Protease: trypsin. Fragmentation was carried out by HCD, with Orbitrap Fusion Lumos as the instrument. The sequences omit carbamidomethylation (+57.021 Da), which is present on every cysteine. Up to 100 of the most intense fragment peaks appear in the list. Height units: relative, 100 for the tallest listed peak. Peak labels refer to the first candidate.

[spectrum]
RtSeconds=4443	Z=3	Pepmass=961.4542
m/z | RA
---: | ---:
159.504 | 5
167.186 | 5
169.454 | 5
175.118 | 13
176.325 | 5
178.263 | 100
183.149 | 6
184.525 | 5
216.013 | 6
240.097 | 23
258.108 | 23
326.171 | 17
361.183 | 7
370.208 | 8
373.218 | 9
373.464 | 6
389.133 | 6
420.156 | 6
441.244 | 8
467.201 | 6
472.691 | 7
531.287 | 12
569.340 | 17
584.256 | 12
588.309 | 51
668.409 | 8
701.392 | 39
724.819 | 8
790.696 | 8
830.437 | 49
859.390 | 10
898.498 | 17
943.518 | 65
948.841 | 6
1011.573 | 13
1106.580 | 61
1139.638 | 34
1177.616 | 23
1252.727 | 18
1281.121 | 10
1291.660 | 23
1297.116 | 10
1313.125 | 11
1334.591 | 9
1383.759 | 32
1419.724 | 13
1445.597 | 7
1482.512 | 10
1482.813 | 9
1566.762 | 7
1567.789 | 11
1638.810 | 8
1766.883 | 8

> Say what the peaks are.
{"175.118": "y1 +R", "361.183": "y3 +GE", "531.287": "y5 +GL", "588.309": "y6 +G", "701.392": "y7 +L", "830.437": "y8 +E", "943.518": "y9 +L", "1106.580": "y10 +Y", "1177.616": "y11 +A", "1291.660": "y12 +N", "1419.724": "y13 +Q", "1313.125": "y23++", "258.108": "b2 +EQ", "1281.121": "y23-CH4SO++", "240.097": "b2-H2O", "326.171": "internal-PLD", "584.256": "internal-PLDEE"}

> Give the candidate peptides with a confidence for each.
EQPLDEEM[+15.9949]KEAFQNAYLELGGLGER
Chance of being right: 99%
Alternatives: -